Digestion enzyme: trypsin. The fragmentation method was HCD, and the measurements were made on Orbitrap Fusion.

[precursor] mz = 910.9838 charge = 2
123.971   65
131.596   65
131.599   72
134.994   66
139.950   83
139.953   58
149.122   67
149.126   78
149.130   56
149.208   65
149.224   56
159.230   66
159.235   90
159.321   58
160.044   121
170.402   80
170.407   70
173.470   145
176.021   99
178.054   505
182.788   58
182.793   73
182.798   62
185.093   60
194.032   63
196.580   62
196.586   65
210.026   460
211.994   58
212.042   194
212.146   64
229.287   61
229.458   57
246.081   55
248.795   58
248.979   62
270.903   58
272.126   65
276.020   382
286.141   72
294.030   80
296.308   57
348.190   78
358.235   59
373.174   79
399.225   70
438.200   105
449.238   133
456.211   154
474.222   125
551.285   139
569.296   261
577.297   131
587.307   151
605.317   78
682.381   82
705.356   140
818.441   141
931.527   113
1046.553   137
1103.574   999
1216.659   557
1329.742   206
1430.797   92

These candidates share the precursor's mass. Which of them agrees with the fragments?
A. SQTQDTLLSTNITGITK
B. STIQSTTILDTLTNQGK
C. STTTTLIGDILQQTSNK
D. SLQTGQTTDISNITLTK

Choice C (STTTTLIGDILQQTSNK). The number of matched b and y ions is 0 for A, 0 for B, 12 for C and 0 for D.

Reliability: confident, 99%
Assignments: 272.126 -> b(3)-18, 286.141 -> IGD internal, 348.190 -> y(3), 373.174 -> b(4)-18, 399.225 -> LIGD internal, 449.238 -> y(4), 474.222 -> b(5)-18, 577.297 -> y(5), 587.307 -> b(6)-18, 605.317 -> b(6), 705.356 -> y(6), 818.441 -> y(7), 931.527 -> y(8), 1046.553 -> y(9), 1103.574 -> y(10), 1216.659 -> y(11), 1329.742 -> y(12), 1430.797 -> y(13)